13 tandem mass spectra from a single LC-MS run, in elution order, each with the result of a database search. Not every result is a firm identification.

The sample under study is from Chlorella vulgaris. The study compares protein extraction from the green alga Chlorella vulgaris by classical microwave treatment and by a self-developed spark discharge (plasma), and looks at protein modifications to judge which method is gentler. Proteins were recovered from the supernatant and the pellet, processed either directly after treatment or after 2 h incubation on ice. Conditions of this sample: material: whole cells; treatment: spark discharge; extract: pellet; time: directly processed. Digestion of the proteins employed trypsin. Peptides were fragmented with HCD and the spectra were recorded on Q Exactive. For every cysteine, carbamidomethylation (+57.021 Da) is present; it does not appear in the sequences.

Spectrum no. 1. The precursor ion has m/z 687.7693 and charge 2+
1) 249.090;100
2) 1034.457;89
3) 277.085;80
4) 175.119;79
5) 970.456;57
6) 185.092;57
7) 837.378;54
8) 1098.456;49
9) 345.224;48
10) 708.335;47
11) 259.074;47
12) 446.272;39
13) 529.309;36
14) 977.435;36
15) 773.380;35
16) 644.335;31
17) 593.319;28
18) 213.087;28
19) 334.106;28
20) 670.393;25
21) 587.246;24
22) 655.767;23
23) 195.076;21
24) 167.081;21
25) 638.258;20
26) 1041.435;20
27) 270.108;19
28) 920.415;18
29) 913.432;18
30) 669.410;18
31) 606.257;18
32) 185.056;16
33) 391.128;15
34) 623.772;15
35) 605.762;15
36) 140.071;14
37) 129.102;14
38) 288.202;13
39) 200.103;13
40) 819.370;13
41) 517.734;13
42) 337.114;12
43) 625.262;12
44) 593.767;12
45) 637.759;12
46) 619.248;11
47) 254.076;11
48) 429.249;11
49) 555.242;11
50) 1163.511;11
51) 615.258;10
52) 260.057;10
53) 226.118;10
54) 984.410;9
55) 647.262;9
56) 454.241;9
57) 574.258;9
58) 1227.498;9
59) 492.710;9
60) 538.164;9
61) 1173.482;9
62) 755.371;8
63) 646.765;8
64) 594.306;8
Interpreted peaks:
mz,ion
175.119,y1 +R
288.202,y2 +I
345.224,y3 +G
446.272,y4 +T
984.410,y8
492.710,y8++
1041.435,y9 +G
1098.456,y10 +G
1227.498,y11 +E
277.085,b2 +M[+15.9949]E
334.106,b3 +G
391.128,b4 +G
429.249,y4-NH3
213.087,b2-CH4SO
259.074,b2-H2O
270.108,b3-CH4SO
249.090,a2
655.767,precursor-CH4SO++
Top candidate: M[+15.9949]EGGM[+31.9898]EDMTGIR
P(correct): 50%
Other possibilities: M[+15.9949]EGGMEDM[+31.9898]TGIR 40%
The peaks do not settle the modification site.
Measured neutral mass: 1373.524 Da

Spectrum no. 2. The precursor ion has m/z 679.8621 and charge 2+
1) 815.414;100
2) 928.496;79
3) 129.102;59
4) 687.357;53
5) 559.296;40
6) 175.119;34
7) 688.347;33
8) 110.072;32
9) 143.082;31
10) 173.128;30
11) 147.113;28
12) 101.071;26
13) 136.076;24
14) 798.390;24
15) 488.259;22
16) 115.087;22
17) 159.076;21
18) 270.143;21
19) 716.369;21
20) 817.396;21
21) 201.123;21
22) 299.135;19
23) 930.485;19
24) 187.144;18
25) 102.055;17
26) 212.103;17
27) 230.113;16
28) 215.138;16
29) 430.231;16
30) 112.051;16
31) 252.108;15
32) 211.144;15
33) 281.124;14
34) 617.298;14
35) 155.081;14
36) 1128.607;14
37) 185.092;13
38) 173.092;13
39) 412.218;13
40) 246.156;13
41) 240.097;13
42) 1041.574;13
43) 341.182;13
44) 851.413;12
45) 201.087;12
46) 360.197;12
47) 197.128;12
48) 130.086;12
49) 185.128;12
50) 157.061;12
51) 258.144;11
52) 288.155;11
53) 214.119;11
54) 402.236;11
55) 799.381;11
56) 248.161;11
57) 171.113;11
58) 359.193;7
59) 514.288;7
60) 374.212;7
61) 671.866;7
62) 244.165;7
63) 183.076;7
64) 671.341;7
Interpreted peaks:
mz,ion
175.119,y1 +R
246.156,y2 +A
374.212,y3 +Q
488.259,y4 +N
559.296,y5 +A
687.357,y6 +Q
815.414,y7 +Q
928.496,y8 +L
1041.574,y9 +L
1128.607,y10 +S
143.082,b2 +AA
230.113,b3 +S
430.231,b5 +SL
798.390,y7-NH3
212.103,b3-H2O
299.135,b4-H2O
412.218,b5-H2O
115.087,a2
402.236,a5
159.076,int AS
173.128,int SL-CO
201.123,int SL
270.143,int SSL-H2O
288.155,int SSL
359.193,int ASSL
101.071,imm(Q)
Top candidate: AASSLLQQANQAR isolated at M+1
P(correct): 99%
Bonds covered: 11 of 12
Measured neutral mass: 1357.710 Da (M+1 peak)
Residues whose order the peaks leave open: none

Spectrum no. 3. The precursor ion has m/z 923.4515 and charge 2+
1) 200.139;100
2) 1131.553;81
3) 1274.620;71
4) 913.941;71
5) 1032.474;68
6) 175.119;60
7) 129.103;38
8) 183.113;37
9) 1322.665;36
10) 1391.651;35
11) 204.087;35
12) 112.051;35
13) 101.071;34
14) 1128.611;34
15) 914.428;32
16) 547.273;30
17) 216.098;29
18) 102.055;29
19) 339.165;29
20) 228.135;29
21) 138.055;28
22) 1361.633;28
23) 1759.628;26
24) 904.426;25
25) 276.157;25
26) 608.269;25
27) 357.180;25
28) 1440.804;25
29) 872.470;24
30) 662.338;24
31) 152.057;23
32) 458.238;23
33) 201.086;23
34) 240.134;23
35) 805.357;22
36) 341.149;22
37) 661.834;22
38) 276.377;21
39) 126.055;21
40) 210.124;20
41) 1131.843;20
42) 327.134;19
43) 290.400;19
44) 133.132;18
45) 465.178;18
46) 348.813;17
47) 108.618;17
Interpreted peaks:
mz,ion
276.157,y2 +EK
547.273,y5 +AAE
805.357,y7 +EE
904.426,y8 +V
1032.474,y9 +Q
1131.553,y10 +V
228.135,b2 +QV
357.180,b3 +E
129.103,y1-H2O
210.124,b2-H2O
339.165,b3-H2O
101.071,a1
200.139,a2
913.941,precursor-H2O++
914.428,precursor-NH3++
102.055,imm(E)
Top candidate: QVEQSAAVQVEEAAEEK isolated at M+1
P(correct): 99%
Bonds covered: 8 of 16
Measured neutral mass: 1844.888 Da (M+1 peak)
Residues whose order the peaks leave open: Q1-V2, Q4-A7, A13-E15, E16-K17

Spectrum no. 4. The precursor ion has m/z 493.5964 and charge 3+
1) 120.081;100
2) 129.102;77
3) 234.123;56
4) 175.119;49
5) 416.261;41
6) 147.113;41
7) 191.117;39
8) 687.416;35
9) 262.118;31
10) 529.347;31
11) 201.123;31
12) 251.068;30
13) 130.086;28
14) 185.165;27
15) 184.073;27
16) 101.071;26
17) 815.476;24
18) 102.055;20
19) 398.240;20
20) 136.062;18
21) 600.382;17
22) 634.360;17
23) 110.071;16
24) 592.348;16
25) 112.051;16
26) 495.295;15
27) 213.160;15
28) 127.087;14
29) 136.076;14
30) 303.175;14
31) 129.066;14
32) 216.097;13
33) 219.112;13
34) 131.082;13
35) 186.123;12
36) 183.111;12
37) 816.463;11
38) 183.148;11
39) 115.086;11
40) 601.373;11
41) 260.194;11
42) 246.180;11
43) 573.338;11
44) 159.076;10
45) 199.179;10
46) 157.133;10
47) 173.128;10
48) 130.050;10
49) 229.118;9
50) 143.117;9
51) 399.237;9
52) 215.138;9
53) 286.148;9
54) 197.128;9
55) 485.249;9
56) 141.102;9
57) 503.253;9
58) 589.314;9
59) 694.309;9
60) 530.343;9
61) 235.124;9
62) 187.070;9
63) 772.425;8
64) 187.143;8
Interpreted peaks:
mz,ion
175.119,y1 +R
303.175,y2 +Q
416.261,y3 +L
529.347,y4 +L
600.382,y5 +A
687.416,y6 +S
815.476,y8 +GA
219.112,b2 +AF
286.148,y2-NH3
399.237,y3-NH3
191.117,a2
216.097,int GAS
101.071,imm(Q)
120.081,imm(F)
Top candidate: AFTNTQGASALLQR isolated at M+1
P(correct): 98%
Bonds covered: 8 of 13
Measured neutral mass: 1477.767 Da (M+1 peak)
Residues whose order the peaks leave open: A1-F2, T3-Q6, G7-A8

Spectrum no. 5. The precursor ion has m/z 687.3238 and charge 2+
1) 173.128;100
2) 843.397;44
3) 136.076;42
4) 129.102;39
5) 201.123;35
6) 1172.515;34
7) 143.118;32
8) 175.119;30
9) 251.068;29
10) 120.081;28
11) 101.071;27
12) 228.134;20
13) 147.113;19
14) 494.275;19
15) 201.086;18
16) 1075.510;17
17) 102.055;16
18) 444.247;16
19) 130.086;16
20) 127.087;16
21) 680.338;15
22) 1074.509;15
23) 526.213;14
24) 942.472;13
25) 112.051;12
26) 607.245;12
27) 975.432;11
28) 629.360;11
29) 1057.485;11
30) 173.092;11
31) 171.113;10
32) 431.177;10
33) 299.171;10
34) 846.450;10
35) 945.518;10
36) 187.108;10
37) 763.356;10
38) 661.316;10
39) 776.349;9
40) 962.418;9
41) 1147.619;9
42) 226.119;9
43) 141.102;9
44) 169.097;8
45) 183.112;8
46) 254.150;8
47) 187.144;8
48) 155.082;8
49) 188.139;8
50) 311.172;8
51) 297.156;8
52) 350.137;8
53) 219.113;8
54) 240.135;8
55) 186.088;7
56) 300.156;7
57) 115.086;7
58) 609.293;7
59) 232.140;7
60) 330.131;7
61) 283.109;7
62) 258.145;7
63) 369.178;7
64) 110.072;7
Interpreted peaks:
mz,ion
175.119,y1 +R
232.140,y2 +G
494.275,y4 +YV
609.293,y5 +D
680.338,y6 +A
843.397,y7 +Y
942.472,y8 +V
1057.485,y9 +D
1172.515,y10 +D
201.123,b2 +TV
431.177,b4 +DD
183.112,b2-H2O
173.128,a2
330.131,int VDD
350.137,int YAD
136.076,imm(Y)
Top candidate: TVDDVYADYVGR isolated at M+1
P(correct): 99%
Bonds covered: 9 of 11
Measured neutral mass: 1372.633 Da (M+1 peak)
Residues whose order the peaks leave open: T1-V2, Y9-V10

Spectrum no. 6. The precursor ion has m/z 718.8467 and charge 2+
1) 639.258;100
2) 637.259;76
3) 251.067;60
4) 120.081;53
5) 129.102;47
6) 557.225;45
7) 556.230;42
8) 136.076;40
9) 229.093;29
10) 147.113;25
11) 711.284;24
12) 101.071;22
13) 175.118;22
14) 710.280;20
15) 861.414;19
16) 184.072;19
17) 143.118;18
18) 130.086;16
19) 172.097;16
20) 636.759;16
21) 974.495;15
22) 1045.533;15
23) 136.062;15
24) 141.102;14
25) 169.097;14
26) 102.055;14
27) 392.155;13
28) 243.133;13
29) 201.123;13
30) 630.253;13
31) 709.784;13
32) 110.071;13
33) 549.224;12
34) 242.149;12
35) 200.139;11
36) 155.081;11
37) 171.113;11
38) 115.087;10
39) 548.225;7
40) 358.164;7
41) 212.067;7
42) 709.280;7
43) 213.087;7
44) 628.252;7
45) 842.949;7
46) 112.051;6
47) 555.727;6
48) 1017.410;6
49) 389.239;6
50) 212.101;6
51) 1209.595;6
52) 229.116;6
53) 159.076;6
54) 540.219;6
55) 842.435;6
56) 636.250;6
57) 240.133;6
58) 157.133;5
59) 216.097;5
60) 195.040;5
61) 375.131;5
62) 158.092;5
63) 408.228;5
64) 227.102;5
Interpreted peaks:
mz,ion
147.113,y1 +K
389.239,y3 +EL
861.414,y7
974.495,y8 +L
1045.533,y9 +A
229.093,b2 +NN
392.155,b3 +Y
129.102,y1-H2O
130.086,y1-NH3
212.067,b2-NH3
375.131,b3-NH3
102.055,imm(E)
136.076,imm(Y)
Top candidate: NNYALDEVEELK
P(correct): 99%
Bonds covered: 6 of 11
Measured neutral mass: 1435.679 Da
Peptide ends: one end was not made by the enzyme
Residues whose order the peaks leave open: D6-E9, E10-L11

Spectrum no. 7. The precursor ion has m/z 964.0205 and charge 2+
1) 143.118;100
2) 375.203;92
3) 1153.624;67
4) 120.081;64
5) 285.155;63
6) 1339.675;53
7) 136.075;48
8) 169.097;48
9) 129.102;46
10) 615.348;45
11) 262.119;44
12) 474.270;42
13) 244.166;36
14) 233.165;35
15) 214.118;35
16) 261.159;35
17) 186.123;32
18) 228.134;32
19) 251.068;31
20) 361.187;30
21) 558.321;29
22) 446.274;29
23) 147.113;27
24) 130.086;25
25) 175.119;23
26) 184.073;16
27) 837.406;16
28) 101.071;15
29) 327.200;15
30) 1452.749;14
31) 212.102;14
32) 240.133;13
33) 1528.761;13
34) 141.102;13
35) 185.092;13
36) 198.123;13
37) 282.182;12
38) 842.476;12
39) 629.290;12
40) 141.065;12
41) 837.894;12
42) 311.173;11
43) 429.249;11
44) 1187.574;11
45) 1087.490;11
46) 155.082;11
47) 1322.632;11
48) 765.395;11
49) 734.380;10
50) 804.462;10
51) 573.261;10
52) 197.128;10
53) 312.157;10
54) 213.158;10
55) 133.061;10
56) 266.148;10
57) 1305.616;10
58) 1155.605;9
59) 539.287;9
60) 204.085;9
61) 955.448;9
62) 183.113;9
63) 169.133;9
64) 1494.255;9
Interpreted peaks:
mz,ion
147.113,y1 +K
558.321,y5
615.348,y6 +G
842.476,y8 +NL
1153.624,y11 +PVD
1339.675,y13 +GE
1452.749,y14 +L
261.159,b2 +IF
375.203,b3 +N
474.270,b4 +V
129.102,y1-H2O
130.086,y1-NH3
233.165,a2
446.274,a4
285.155,int NLG
311.173,int PVN
312.157,int PVD
327.200,int NVL
361.187,int FNV
120.081,imm(F)
Top candidate: IFNVLGEPVDNLGPVNTK isolated at M+1
P(correct): 99%
Bonds covered: 9 of 17
Measured neutral mass: 1926.026 Da (M+1 peak)
Residues whose order the peaks leave open: I1-F2, G6-E7, P8-D10, N11-L12, P14-T17

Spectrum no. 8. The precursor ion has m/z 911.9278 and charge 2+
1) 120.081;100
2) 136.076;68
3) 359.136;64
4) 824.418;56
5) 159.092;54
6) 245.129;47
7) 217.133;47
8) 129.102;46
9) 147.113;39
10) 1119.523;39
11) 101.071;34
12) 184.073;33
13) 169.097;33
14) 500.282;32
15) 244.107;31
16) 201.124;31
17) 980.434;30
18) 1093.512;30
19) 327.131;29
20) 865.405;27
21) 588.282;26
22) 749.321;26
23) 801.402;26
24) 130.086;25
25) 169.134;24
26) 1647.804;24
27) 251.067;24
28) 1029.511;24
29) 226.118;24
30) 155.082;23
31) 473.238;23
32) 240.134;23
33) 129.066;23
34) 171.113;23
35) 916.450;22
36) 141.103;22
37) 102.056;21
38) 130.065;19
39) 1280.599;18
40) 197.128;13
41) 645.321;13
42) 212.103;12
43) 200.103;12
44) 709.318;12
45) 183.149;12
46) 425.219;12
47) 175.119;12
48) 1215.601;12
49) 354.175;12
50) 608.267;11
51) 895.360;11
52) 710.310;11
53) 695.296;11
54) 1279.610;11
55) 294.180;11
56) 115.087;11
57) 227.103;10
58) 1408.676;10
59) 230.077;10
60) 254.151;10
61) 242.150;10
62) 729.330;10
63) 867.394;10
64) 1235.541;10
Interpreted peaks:
mz,ion
147.113,y1 +K
608.267,y5
709.318,y6 +T
865.405,y8 +GV
980.434,y9 +D
1093.512,y10 +I
1279.610,y11 +W
244.107,b2 +GW
359.136,b3 +D
729.330,b6 +LAW
129.102,y1-H2O
130.086,y1-NH3
645.321,y6-CH4SO
1215.601,y11-CH4SO
824.418,b7-H2O
101.071,imm(Q)
102.056,imm(E)
159.092,imm(W)
Top candidate: GWDLAWIDGVTGEM[+15.9949]QK isolated at M+1
P(correct): 99%
Bonds covered: 9 of 15
Measured neutral mass: 1821.841 Da (M+1 peak)
Residues whose order the peaks leave open: G1-W2, L4-A5, G9-V10, G12-Q15

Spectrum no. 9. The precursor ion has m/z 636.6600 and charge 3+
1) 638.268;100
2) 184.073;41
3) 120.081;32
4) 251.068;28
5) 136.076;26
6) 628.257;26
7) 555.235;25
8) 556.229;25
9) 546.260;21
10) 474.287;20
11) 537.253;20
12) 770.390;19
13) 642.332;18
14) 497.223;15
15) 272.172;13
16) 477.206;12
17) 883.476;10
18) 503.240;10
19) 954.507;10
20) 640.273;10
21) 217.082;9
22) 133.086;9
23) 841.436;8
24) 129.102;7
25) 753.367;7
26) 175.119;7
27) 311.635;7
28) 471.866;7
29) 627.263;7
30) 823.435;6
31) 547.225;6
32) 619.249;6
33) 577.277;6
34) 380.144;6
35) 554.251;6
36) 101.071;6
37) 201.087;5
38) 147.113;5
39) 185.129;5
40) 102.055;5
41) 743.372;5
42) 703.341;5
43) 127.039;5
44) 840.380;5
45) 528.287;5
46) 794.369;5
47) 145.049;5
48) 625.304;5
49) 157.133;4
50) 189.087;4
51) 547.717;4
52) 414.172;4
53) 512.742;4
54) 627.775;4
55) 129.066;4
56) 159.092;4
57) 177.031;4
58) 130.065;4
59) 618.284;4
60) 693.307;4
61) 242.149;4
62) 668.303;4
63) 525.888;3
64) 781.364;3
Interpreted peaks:
mz,ion
175.119,y1 +R
272.172,y2 +P
528.287,y4 +QQ
642.332,y5 +N
770.390,y6 +Q
883.476,y7 +I
954.507,y8 +A
217.082,b2 +TD
380.144,b3 +Y
693.307,b6 +LAE
840.380,b7 +F
625.304,y5-NH3
753.367,y6-NH3
546.260,b5-H2O
189.087,a2
101.071,imm(Q)
102.055,imm(E)
120.081,imm(F)
136.076,imm(Y)
Top candidate: TDYLAEFLAIQNQQPR isolated at M+1
P(correct): 99%
Bonds covered: 11 of 15
Measured neutral mass: 1906.958 Da (M+1 peak)
Residues whose order the peaks leave open: T1-D2, L4-E6

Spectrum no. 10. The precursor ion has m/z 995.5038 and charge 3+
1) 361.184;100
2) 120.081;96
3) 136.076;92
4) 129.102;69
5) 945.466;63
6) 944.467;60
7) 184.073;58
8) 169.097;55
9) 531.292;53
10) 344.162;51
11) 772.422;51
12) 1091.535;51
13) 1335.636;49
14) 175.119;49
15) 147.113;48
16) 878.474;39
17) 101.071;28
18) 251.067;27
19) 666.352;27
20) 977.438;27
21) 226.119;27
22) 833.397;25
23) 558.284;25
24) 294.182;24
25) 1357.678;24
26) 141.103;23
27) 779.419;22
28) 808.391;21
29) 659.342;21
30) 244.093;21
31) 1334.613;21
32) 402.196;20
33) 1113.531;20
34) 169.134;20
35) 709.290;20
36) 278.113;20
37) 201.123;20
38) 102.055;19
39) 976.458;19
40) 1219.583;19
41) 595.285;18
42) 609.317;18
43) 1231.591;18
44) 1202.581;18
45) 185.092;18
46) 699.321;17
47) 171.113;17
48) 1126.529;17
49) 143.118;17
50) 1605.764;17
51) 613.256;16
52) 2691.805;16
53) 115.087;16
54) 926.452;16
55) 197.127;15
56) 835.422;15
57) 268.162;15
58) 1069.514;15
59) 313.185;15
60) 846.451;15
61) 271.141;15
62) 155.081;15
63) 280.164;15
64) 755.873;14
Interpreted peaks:
mz,ion
175.119,y1 +R
361.184,y3 +GE
531.292,y5 +AV
772.422,y7 +LQ
944.467,y9 +GD
1091.535,y10 +F
1219.583,y11 +Q
1334.613,y12 +D
1605.764,y15 +ASL
402.196,b4
558.284,b6 +GV
659.342,b7 +T
344.162,y3-NH3
926.452,y9-H2O
1202.581,y11-NH3
313.185,int LQA
101.071,imm(Q)
102.055,imm(E)
120.081,imm(F)
136.076,imm(Y)
945.466,y9 isotope
Top candidate: STNVGVTVYPVM[+15.9949]IASLDQFGDLQAVGER isolated at M+2
P(correct): 90%
Bonds covered: 12 of 27
Measured neutral mass: 2983.490 Da (M+2 peak)
Residues whose order the peaks leave open: S1-V4, G5-V6, V8-I13, A14-L16, G20-D21, L22-Q23, A24-V25, G26-E27

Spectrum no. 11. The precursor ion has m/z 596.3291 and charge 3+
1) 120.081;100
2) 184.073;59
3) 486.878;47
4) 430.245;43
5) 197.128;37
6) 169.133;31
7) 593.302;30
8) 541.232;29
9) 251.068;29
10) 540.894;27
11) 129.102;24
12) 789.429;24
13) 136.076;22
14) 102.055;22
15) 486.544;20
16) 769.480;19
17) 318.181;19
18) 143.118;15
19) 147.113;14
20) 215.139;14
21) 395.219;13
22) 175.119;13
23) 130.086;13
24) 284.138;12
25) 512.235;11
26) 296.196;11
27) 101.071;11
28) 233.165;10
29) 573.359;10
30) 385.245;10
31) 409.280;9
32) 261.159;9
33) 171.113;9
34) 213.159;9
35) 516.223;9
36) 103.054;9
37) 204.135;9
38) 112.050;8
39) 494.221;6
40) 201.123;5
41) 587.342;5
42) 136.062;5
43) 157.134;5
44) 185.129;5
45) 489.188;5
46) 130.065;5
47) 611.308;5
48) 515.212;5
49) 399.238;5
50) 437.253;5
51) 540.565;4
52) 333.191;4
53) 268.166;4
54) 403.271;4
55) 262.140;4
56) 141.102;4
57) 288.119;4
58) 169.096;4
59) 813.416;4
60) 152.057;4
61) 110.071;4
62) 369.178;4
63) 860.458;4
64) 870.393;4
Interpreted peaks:
mz,ion
147.113,y1 +K
333.191,y2 +W
430.245,y3 +P
593.302,y4 +Y
789.429,y6 +PV
395.219,y6++
860.458,y7 +A
129.102,y1-H2O
130.086,y1-NH3
512.235,b5-H2O
611.308,b6-H2O
102.055,a1
215.139,a2
268.166,int APV
288.119,int EGT
385.245,int TVLA
136.076,imm(Y)
Top candidate: ELEGTVLALAPVYPWK isolated at M+1
P(correct): 85%
Bonds covered: 6 of 15
Measured neutral mass: 1785.965 Da (M+1 peak)
Residues whose order the peaks leave open: E1-L9, P11-V12

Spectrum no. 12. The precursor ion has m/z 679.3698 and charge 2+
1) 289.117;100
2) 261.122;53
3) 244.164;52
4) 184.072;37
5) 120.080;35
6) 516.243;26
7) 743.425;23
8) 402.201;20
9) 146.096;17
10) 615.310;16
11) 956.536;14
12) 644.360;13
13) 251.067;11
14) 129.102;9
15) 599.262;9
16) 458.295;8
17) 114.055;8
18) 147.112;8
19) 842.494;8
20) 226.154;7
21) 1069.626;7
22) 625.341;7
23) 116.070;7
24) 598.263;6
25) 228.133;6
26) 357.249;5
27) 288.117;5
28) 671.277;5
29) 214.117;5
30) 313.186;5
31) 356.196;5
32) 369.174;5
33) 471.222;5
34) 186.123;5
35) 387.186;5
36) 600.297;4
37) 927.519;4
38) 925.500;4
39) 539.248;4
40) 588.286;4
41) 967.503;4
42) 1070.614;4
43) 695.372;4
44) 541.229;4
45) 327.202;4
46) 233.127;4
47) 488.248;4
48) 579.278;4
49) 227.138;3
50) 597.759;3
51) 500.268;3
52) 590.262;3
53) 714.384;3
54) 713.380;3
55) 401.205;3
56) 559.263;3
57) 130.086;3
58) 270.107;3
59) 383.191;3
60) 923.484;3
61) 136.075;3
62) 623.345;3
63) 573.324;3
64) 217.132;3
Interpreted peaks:
mz,ion
147.112,y1 +K
244.164,y2 +P
357.249,y3 +L
458.295,y4 +T
573.324,y5 +D
644.360,y6 +A
743.425,y7 +V
842.494,y8 +V
956.536,y9 +N
1069.626,y10 +I
289.117,b2 +[+26.0157]-FD
402.201,b3 +I
516.243,b4 +N
615.310,b5 +V
714.384,b6 +V
129.102,y1-H2O
130.086,y1-NH3
226.154,y2-H2O
227.138,y2-NH3
146.096,a1
261.122,a2
488.248,a4
186.123,int NV-CO
214.117,int NV
228.133,int IN
270.107,int ADT-H2O
288.117,int ADT
313.186,int NVV
327.202,int INV
387.186,int VADT
120.080,imm(F)
Top candidate: [+26.0157]-FDINVVADTLPK
P(correct): 90%
Bonds covered: 10 of 11
Measured neutral mass: 1356.725 Da
Residues whose order the peaks leave open: F1-D2

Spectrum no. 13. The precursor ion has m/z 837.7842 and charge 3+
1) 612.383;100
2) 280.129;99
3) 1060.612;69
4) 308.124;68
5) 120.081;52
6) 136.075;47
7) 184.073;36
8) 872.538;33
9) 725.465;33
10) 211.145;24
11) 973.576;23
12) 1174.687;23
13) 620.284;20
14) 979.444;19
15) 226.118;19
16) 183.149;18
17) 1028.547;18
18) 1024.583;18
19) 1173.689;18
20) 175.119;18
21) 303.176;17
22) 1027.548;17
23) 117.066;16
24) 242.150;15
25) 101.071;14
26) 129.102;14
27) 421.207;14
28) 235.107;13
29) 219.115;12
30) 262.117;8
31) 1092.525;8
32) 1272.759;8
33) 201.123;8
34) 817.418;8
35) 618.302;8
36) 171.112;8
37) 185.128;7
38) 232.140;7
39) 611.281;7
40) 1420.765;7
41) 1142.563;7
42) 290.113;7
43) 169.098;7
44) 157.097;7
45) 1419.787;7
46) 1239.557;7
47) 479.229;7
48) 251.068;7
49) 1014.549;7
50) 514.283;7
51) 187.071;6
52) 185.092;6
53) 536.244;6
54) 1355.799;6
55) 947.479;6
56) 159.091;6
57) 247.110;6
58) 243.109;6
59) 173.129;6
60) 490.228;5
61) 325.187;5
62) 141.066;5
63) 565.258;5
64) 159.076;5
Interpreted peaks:
mz,ion
175.119,y1 +R
232.140,y2 +G
303.176,y3 +A
612.383,y6 +PLV
725.465,y7 +L
872.538,y8 +F
973.576,y9 +T
1060.612,y10 +S
1173.689,y11 +L
1272.759,y12 +V
159.076,b2 +AS
141.066,b2-H2O
421.207,int SYLG
101.071,imm(Q)
120.081,imm(F)
136.075,imm(Y)
1174.687,y11 isotope
Top candidate: ASYLGSATN[+0.9840]QIMVLSTFLPLVAGR isolated at M+1
P(correct): 70%
Other possibilities: ASYLGSATNQ[+0.9840]IMVLSTFLPLVAGR isolated at M+1 15%; ASYLGSATNQIMVLSTFLPLVAGR isolated at M+2 5%
The extra dalton could be deamidation or an isotope peak.
Measured neutral mass: 2510.331 Da (M+1 peak)